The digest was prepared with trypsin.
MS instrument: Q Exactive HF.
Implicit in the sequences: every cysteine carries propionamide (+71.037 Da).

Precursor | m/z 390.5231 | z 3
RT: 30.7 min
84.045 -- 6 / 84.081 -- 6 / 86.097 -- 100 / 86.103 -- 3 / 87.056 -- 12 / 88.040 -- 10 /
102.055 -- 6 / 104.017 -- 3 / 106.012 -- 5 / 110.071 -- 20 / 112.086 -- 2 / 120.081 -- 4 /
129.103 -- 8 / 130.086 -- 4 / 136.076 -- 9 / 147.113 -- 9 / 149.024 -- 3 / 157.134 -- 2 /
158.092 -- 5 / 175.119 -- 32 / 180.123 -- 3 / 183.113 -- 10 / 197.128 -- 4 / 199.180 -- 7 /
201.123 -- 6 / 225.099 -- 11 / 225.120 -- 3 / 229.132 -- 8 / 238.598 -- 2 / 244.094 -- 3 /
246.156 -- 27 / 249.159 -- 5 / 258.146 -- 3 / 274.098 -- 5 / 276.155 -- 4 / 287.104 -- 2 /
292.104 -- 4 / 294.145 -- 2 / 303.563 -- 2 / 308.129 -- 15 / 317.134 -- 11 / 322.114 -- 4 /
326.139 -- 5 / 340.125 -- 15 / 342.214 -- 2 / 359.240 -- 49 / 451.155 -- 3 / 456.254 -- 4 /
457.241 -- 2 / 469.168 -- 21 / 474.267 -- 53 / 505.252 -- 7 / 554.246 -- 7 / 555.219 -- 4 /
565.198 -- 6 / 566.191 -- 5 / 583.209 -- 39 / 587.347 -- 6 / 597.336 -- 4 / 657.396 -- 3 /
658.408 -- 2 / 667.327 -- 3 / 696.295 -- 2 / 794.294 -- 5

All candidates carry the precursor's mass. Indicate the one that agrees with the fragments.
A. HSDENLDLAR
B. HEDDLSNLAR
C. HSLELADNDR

A

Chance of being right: 99%
Annotation:
175.119 y(1)+
246.156 y(2)+
359.240 y(3)+
180.123 y(3)++
474.267 y(4)+
587.347 y(5)+
225.099 b(2)+
340.125 b(3)+
469.168 b(4)+
583.209 b(5)+
696.295 b(6)+
158.092 y(1)-NH3+
229.132 y(2)-NH3+
342.214 y(3)-NH3+
456.254 y(4)-H2O+
457.241 y(4)-NH3+
322.114 b(3)-H2O+
451.155 b(4)-H2O+
565.198 b(5)-H2O+
794.294 b(7)-NH3+
555.219 a(5)+
244.094 internal-EN
84.045 immonium E-H2O
86.097 immonium L/I
87.056 immonium N
88.040 immonium D
102.055 immonium E
110.071 immonium H
112.086 immonium R-NH3